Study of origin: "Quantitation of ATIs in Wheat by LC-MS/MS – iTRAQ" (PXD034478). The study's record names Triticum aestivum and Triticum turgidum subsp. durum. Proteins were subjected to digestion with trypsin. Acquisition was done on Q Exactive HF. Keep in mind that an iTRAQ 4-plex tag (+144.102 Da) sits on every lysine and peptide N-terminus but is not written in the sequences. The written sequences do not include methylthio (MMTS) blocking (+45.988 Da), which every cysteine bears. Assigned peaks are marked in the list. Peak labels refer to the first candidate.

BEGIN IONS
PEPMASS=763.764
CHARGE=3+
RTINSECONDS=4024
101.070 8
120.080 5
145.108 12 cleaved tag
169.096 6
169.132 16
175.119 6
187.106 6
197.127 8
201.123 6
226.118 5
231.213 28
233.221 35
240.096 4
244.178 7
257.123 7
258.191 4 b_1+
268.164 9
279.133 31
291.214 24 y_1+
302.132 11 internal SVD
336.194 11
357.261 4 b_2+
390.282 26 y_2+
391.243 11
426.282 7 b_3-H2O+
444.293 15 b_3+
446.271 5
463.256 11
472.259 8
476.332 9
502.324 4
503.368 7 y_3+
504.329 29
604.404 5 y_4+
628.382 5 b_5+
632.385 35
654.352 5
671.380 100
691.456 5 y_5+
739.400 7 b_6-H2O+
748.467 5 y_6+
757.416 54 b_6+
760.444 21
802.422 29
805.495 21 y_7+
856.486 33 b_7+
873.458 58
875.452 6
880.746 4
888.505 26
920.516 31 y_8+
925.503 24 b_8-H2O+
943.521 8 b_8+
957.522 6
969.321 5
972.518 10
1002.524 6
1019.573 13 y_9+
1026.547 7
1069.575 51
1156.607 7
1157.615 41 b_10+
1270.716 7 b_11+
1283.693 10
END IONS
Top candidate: LVSPSEVSVDLVDGGSTIVK, confident
PTMs: only the fixed ones; Calculated mass: 2288.2719 Da; Backbone bonds with an ion: 17 of 19; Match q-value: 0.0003; Stretches of unproven order: P4-S5, V9-D10